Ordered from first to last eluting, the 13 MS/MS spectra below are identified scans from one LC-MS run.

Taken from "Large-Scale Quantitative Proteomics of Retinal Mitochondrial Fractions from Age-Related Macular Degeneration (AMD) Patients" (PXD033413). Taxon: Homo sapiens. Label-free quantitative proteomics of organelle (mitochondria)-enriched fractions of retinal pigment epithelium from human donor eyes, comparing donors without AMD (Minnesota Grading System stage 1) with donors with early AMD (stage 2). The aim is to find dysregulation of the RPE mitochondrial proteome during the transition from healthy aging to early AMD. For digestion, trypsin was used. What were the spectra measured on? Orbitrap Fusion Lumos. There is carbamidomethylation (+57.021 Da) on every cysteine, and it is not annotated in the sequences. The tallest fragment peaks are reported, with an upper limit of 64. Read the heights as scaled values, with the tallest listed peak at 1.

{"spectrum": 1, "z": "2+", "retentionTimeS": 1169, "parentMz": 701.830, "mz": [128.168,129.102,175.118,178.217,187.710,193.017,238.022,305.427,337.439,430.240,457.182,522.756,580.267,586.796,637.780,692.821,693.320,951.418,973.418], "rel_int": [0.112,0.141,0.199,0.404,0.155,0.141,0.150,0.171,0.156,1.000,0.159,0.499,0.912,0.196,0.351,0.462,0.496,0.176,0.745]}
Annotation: 175.118 -> y(1) | 430.240 -> y(4) | 522.756 -> y(9)++ | 580.267 -> y(10)++ | 637.780 -> y(11)++ | 973.418 -> b(8) | 692.821 -> parent-H2O++ | 693.320 -> parent-NH3++
Likeliest peptide: KDDEVDRDAPSR - high, 90%
Calculated mass: 1401.6484 Da | Bond coverage: 5 of 11 | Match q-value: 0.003 | Source protein: Inositol 1,4,5-trisphosphate-gated calcium channel ITPR1 (ITPR1, Q14643) | Position in protein: 1895-1906 | Taxon: Homo sapiens | Order taken from the database: E4-D8, A9-S11

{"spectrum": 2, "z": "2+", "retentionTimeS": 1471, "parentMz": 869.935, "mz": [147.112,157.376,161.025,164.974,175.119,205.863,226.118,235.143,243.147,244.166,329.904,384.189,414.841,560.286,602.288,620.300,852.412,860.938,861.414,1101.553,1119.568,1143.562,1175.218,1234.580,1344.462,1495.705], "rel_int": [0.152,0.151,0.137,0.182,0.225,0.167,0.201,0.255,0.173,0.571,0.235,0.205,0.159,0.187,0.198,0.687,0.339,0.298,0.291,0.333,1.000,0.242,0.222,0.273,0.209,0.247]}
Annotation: 147.112 -> y(1) | 244.166 -> y(2) | 1119.568 -> y(10) | 560.286 -> y(10)++ | 1234.580 -> y(11) | 620.300 -> b(5) | 1143.562 -> b(10) | 1495.705 -> b(13) | 1101.553 -> y(10)-H2O | 602.288 -> b(5)-H2O | 235.143 -> a(2) | 860.938 -> parent-H2O++ | 861.414 -> parent-NH3++
Likeliest peptide: VYNKDPAHAFNHTPK - high, 90%
Calculated mass: 1737.8587 Da | Bond coverage: 5 of 14 | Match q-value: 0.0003 | Source protein: Sickle tail protein homolog (KIAA1217, Q5T5P2) | Position in protein: 261-275 | Taxon: Homo sapiens | Order taken from the database: V1-K4, P6-F10, N11-T13

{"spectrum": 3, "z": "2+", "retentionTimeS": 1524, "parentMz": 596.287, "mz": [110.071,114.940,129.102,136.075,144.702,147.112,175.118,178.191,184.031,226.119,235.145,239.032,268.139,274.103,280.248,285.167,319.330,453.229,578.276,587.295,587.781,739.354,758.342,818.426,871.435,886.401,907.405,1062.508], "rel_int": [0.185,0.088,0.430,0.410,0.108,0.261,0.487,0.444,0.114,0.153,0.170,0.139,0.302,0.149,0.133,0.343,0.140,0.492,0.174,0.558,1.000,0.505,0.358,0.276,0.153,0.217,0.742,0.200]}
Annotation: 175.118 -> y(1) | 453.229 -> y(3) | 907.405 -> y(8) | 285.167 -> b(2) | 739.354 -> b(7) | 886.401 -> b(8) | 268.139 -> b(2)-NH3 | 587.781 -> parent-NH3++ | 226.119 -> int. PQ
Likeliest peptide: QRPQGGDFMR - high, 90%
Calculated mass: 1190.5615 Da | Bond coverage: 4 of 9 | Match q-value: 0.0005 | Source protein: NPC intracellular cholesterol transporter 1 (NPC1, O15118) | Position in protein: 988-997 | Taxon: Homo sapiens | Order taken from the database: Q1-R2, P3-D7

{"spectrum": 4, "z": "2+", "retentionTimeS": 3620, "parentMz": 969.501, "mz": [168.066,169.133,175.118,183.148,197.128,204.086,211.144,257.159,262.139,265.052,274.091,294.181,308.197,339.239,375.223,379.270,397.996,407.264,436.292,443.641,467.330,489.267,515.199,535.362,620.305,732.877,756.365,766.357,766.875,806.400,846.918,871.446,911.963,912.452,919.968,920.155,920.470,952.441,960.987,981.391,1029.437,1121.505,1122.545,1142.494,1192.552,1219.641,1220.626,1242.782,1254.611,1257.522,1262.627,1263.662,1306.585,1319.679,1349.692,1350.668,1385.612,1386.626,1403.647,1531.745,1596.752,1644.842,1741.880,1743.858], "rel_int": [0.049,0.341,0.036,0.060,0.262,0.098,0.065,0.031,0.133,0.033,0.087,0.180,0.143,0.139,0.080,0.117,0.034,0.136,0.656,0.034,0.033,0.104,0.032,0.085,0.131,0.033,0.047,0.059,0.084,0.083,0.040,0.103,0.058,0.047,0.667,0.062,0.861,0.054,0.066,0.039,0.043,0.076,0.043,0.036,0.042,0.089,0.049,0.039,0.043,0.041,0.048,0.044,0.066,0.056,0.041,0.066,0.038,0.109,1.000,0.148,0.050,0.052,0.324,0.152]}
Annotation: 262.139 -> y(2) | 375.223 -> y(3) | 489.267 -> y(4) | 620.305 -> y(5) | 806.400 -> y(7) | 1121.505 -> y(10) | 1192.552 -> y(11) | 1306.585 -> y(12) | 1403.647 -> y(13) | 1531.745 -> y(14) | 1644.842 -> y(15) | 1741.880 -> y(16) | 871.446 -> y(16)++ | 919.968 -> y(17)++ | 197.128 -> b(2) | 294.181 -> b(3) | 407.264 -> b(4) | 535.362 -> b(5) | 1219.641 -> b(12) | 1386.626 -> y(13)-NH3 | 169.133 -> a(2) | 379.270 -> a(4) | 960.987 -> parent-NH3++ | 183.148 -> int. PI-CO | 211.144 -> int. PI | 308.197 -> int. PPI | 339.239 -> int. PIK | 436.292 -> int. PPIK | 920.470 -> y(17)++ isotope
Likeliest peptide: VPPIKPNAGEESVMNLDK - very high, 99%
Calculated mass: 1936.9928 Da | Bond coverage: 14 of 17 | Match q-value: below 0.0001 | Source protein: Succinate dehydrogenase [ubiquinone] flavoprotein subunit, mitochondrial (SDHA, P31040) | Position in protein: 481-498 | Taxon: Homo sapiens | Order taken from the database: G9-E11, D17-K18

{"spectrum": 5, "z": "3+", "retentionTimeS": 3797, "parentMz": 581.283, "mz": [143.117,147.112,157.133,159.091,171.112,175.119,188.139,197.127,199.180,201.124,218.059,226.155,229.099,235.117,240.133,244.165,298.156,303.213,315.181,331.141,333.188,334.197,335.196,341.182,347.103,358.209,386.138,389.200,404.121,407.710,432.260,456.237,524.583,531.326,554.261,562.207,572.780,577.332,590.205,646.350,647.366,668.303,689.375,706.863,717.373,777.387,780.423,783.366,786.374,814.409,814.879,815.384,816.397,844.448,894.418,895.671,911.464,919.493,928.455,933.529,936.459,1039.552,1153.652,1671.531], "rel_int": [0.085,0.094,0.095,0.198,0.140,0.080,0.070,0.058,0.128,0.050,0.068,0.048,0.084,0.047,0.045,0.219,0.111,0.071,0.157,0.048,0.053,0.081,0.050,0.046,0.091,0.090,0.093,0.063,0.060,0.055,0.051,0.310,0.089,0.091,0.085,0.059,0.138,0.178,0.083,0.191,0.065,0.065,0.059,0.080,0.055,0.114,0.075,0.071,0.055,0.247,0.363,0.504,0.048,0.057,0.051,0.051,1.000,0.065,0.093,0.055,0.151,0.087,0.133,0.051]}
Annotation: 147.112 -> y(1) | 244.165 -> y(2) | 358.209 -> y(3) | 717.373 -> y(6) | 814.409 -> y(7) | 407.710 -> y(7)++ | 911.464 -> y(8) | 456.237 -> y(8)++ | 1039.552 -> y(9) | 786.374 -> y(13)++ | 524.583 -> y(13)+++ | 814.879 -> y(14)++ | 171.112 -> b(2) | 331.141 -> b(3) | 226.155 -> y(2)-H2O | 341.182 -> y(3)-NH3 | 143.117 -> a(2) | 218.059 -> int. GC | 229.099 -> int. PM | 315.181 -> int. WK | 347.103 -> int. CGE | 404.121 -> int. GCGE | 554.261 -> int. PPMID | 668.303 -> int. PPMIDN | 159.091 -> imm. W | 815.384 -> y(14)++ isotope
Likeliest peptide: IGCGEWKPPMIDNPK - very high, 99%
Calculated mass: 1740.8327 Da | Bond coverage: 10 of 14 | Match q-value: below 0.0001 | Source protein: Calmegin (CLGN, O14967) | Position in protein: 353-367 | Taxon: Homo sapiens | Order taken from the database: G4-W6, M10-D12

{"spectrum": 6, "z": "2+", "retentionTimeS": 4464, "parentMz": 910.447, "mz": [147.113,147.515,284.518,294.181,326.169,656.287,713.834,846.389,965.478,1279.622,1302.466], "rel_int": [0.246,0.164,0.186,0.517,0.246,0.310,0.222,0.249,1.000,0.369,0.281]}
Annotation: 147.113 -> y(1) | 294.181 -> y(2) | 965.478 -> y(8) | 1279.622 -> y(11) | 326.169 -> b(3) | 656.287 -> b(6)
Likeliest peptide: [-17.0265]-QLTSQDAKPTCLAEFK - high, 90%
Calculated mass: 1818.8822 Da | Bond coverage: 6 of 15 | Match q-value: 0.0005 | Source protein: Protein-tyrosine kinase 2-beta (PTK2B, Q14289) | Position in protein: 288-303 | Taxon: Homo sapiens | Order taken from the database: Q1-T3, S4-Q5, A7-K8, P9-E14

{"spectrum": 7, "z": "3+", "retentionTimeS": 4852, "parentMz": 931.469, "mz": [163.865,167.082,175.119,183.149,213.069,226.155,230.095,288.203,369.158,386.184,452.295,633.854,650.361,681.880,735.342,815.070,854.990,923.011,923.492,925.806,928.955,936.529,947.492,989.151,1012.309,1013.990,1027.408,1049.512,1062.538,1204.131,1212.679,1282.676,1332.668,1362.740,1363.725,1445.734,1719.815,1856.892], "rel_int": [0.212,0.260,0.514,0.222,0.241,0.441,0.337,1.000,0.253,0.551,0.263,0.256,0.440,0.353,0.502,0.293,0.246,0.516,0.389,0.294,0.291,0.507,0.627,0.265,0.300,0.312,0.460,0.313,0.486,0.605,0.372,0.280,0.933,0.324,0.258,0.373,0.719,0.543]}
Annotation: 175.119 -> y(1) | 288.203 -> y(2) | 735.342 -> y(6) | 947.492 -> y(8) | 1062.538 -> y(9) | 1332.668 -> y(13) | 1445.734 -> y(14) | 1719.815 -> y(17) | 1856.892 -> y(18) | 928.955 -> y(18)++ | 1013.990 -> y(20)++ | 1049.512 -> y(21)++ | 1204.131 -> y(24)++ | 386.184 -> b(3) | 936.529 -> b(9) | 369.158 -> b(3)-NH3 | 230.095 -> a(2) | 925.806 -> parent-NH3+++ | 226.155 -> int. PK
Likeliest peptide: CPKPVIAAVHGGCIGGGVDLVTACDIR - high, 90%
Calculated mass: 2791.3932 Da | Bond coverage: 12 of 26 | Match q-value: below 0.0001 | Source protein: Delta(3,5)-Delta(2,4)-dienoyl-CoA isomerase, mitochondrial (ECH1, Q13011) | Position in protein: 159-185 | Taxon: Homo sapiens | Order taken from the database: C1-K3, P4-I6, A8-V9, G11-C13, G15-V18, L20-V21, T22-D25

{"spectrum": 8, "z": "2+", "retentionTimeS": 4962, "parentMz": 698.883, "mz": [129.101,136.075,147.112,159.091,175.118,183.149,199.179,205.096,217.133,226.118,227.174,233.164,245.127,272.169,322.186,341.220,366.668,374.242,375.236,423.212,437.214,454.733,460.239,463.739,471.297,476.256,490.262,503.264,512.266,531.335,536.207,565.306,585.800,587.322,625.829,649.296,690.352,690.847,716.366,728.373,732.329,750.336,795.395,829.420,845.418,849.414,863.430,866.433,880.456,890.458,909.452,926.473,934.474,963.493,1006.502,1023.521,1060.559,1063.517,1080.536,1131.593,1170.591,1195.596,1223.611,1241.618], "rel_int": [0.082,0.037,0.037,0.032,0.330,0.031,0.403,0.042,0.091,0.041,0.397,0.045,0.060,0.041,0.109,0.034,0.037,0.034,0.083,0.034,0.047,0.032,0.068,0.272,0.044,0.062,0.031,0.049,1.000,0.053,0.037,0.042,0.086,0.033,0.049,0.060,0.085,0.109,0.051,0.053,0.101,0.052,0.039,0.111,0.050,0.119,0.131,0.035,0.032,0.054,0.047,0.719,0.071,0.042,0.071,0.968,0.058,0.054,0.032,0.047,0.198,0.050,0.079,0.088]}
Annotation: 175.118 -> y(1) | 437.214 -> y(3) | 565.306 -> y(4) | 728.373 -> y(5) | 829.420 -> y(6) | 926.473 -> y(7) | 463.739 -> y(7)++ | 1023.521 -> y(8) | 512.266 -> y(8)++ | 1170.591 -> y(9) | 585.800 -> y(9)++ | 227.174 -> b(2) | 374.242 -> b(3) | 471.297 -> b(4) | 909.452 -> y(7)-NH3 | 454.733 -> y(7)-H2O++ | 1006.502 -> y(8)-NH3 | 503.264 -> y(8)-H2O++ | 199.179 -> a(2) | 217.133 -> int. FP-CO | 245.127 -> int. FP | 490.262 -> int. PTYK | 136.075 -> imm. Y
Likeliest peptide: LLFPPTYKFDR - very high, 99%
Calculated mass: 1395.7551 Da | Bond coverage: 8 of 10 | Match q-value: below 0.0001 | Source protein: Inositol polyphosphate 5-phosphatase K (INPP5K, Q9BT40) | Position in protein: 241-251 | Taxon: Homo sapiens | Order taken from the database: F9-D10
Likely co-fragmented peptide: FGLEAFSDSLRR (2+), giving 205.096 -> b(2) | 531.335 -> y(4) | 880.456 -> y(7) | 1080.536 -> y(9) | 1223.611 -> b(11)

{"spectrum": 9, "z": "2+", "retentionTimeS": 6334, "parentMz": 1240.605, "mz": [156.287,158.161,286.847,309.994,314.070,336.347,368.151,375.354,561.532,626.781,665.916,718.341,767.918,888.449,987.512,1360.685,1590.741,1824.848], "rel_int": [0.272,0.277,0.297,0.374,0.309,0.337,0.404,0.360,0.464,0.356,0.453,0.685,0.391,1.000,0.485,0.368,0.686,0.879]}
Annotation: 718.341 -> y(6) | 888.449 -> y(8) | 987.512 -> y(9) | 1590.741 -> y(14) | 1824.848 -> y(16)
Likeliest peptide: LLGDASVSFTENCVVGIQANTER - high, 90%
Calculated mass: 2479.2013 Da | Bond coverage: 5 of 22 | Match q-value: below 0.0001 | Source protein: Fumarate hydratase, mitochondrial (FH, P07954) | Position in protein: 422-444 | Taxon: Homo sapiens | Order taken from the database: L1-V7, S8-F9, T10-V14, G16-I17, Q18-R23

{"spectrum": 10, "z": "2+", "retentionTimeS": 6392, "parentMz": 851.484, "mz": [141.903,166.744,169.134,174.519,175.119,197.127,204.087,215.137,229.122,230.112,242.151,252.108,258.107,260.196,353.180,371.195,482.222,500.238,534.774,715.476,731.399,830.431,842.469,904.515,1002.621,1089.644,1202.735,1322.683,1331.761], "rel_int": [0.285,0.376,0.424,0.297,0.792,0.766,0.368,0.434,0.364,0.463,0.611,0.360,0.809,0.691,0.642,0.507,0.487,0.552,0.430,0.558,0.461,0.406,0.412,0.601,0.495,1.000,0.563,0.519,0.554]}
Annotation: 260.196 -> y(2) | 715.476 -> y(6) | 1002.621 -> y(9) | 1089.644 -> y(10) | 1202.735 -> y(11) | 1331.761 -> y(12) | 371.195 -> b(3) | 500.238 -> b(4) | 353.180 -> b(3)-H2O | 482.222 -> b(4)-H2O | 215.137 -> a(2) | 842.469 -> parent-H2O++ | 230.112 -> int. QE-CO | 242.151 -> int. LQ | 258.107 -> int. QE
Likeliest peptide: ELQELSSSIKDLVLK - high, 90%
Calculated mass: 1700.9560 Da | Bond coverage: 6 of 14 | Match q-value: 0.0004 | Source protein: E3 UFM1-protein ligase 1 (UFL1, O94874) | Position in protein: 771-785 | Taxon: Homo sapiens | Order taken from the database: E1-Q3, S7-I9, K10-V13, L14-K15

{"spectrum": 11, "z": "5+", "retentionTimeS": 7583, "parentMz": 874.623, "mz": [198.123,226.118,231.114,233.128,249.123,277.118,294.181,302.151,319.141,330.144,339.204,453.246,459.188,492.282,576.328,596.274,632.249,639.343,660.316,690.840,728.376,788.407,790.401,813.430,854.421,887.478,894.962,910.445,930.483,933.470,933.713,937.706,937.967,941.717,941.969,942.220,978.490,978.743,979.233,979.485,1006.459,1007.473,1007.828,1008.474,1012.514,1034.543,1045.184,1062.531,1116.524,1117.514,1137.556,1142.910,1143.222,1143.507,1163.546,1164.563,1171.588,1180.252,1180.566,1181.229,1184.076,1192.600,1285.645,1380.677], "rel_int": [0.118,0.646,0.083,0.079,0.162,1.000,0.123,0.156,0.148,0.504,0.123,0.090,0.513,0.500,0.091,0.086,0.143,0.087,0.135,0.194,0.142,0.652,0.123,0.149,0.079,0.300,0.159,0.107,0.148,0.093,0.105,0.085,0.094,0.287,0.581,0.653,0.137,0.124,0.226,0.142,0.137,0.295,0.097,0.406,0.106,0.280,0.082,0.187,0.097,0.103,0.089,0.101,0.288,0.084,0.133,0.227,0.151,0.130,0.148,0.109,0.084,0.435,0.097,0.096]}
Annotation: 576.328 -> y(4) | 788.407 -> y(6) | 887.478 -> y(7) | 1034.543 -> y(8) | 1171.588 -> y(9) | 1285.645 -> y(10) | 728.376 -> y(12)++ | 813.430 -> y(14)++ | 894.962 -> y(15)++ | 930.483 -> y(16)++ | 1062.531 -> y(18)++ | 1192.600 -> y(20)++ | 910.445 -> y(23)+++ | 1180.252 -> y(29)+++ | 330.144 -> b(3) | 459.188 -> b(4) | 1184.076 -> y(20)-NH3++ | 302.151 -> a(3) | 339.204 -> int. PQI | 453.246 -> int. PQIN | 596.274 -> int. PYTYA
Likeliest peptide: [-17.0265]-QAFEFPQINYQKYCGKPYTYAYGLGLNHFVPDRLCK - high, 90%
Calculated mass: 4368.0925 Da | Bond coverage: 16 of 35 | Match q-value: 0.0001 | Source protein: Retinoid isomerohydrolase (RPE65, Q16518) | Position in protein: 414-449 | Taxon: Homo sapiens | Order taken from the database: Q1-F3, F5-Q7, I8-Y13, C14-K16, P17-Y18, T19-Y20, G23-L24, G25-L26, P31-D32, R33-K36

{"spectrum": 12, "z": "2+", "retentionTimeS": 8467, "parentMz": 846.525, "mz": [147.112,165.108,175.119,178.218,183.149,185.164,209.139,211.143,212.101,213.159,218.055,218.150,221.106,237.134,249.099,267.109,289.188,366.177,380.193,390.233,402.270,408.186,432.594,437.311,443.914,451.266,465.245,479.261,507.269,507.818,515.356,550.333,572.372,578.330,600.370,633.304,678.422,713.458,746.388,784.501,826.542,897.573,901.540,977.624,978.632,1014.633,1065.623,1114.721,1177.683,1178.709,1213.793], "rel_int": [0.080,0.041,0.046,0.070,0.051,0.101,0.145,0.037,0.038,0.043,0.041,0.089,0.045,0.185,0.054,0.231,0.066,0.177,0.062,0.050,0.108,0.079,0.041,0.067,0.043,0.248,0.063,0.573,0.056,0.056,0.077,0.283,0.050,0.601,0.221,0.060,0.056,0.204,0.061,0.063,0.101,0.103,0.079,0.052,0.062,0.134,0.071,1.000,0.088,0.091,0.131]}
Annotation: 147.112 -> y(1) | 218.150 -> y(2) | 289.188 -> y(3) | 402.270 -> y(4) | 515.356 -> y(5) | 678.422 -> y(6) | 1114.721 -> y(10) | 1213.793 -> y(11) | 213.159 -> b(2) | 479.261 -> b(4) | 578.330 -> b(5) | 901.540 -> b(8) | 1014.633 -> b(9) | 507.818 -> b(9)++ | 1177.683 -> b(10) | 185.164 -> a(2) | 451.266 -> a(4) | 550.333 -> a(5) | 183.149 -> int. PL-CO | 209.139 -> int. HV-CO | 211.143 -> int. PL | 237.134 -> int. HV | 249.099 -> int. EH-H2O | 267.109 -> int. EH | 366.177 -> int. EHV | 380.193 -> int. LEH | 437.311 -> int. PLLL | 713.458 -> int. PLLLYI
Likeliest peptide: VLEHVPLLLYILAAK - very high, 99%
Calculated mass: 1691.0386 Da | Bond coverage: 10 of 14 | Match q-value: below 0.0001 | Source protein: Small integral membrane protein 11 (SMIM11, P58511) | Position in protein: 5-19 | Taxon: Homo sapiens | Order taken from the database: V1-L2, E3-H4, P6-L8

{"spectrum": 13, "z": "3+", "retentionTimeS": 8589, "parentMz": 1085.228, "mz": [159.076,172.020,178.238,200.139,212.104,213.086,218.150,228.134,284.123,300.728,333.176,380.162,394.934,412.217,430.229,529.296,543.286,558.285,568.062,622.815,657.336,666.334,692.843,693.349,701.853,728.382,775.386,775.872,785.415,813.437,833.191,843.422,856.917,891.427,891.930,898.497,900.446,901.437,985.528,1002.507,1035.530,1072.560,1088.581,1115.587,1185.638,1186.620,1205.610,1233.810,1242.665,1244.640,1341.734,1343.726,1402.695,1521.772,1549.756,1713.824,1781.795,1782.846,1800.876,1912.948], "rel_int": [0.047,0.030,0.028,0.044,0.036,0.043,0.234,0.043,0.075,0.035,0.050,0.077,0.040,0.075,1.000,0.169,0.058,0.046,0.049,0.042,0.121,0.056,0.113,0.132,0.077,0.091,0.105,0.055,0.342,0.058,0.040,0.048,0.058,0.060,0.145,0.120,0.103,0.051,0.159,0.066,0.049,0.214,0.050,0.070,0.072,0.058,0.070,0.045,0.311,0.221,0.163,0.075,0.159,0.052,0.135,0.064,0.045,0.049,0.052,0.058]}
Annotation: 218.150 -> y(2) | 333.176 -> y(3) | 430.229 -> y(4) | 529.296 -> y(5) | 728.382 -> y(7) | 785.415 -> y(8) | 898.497 -> y(9) | 985.528 -> y(10) | 1072.560 -> y(11) | 1185.638 -> y(12) | 1242.665 -> y(13) | 1341.734 -> y(14) | 159.076 -> b(2) | 543.286 -> b(5) | 1002.507 -> b(9) | 1115.587 -> b(10) | 1244.640 -> b(11) | 622.815 -> b(11)++ | 666.334 -> b(12)++ | 1402.695 -> b(13) | 701.853 -> b(13)++ | 1549.756 -> b(14) | 775.386 -> b(14)++ | 856.917 -> b(15)++ | 900.446 -> b(16)++ | 1912.948 -> b(17) | 200.139 -> y(2)-H2O | 412.217 -> y(4)-H2O | 657.336 -> b(12)-H2O++ | 692.843 -> b(13)-H2O++ | 1782.846 -> b(16)-NH3 | 891.427 -> b(16)-H2O++ | 891.930 -> b(16)-NH3++ | 1521.772 -> a(14) | 213.086 -> int. PD | 228.134 -> int. NL | 284.123 -> int. PDA | 693.349 -> b(13)-H2O++ isotope
Likeliest peptide: ASLDRPFTNLESAFYSIVGLSSLGAQVPDAK - very high, 99%
Calculated mass: 3252.6667 Da | Bond coverage: 22 of 30 | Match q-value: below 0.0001 | Source protein: Dolichyl-diphosphooligosaccharide--protein glycosyltransferase subunit 2 (RPN2, P04844) | Position in protein: 39-69 | Taxon: Homo sapiens | Order taken from the database: A1-S2, L3-R5, P6-N9, A25-Q26, A30-K31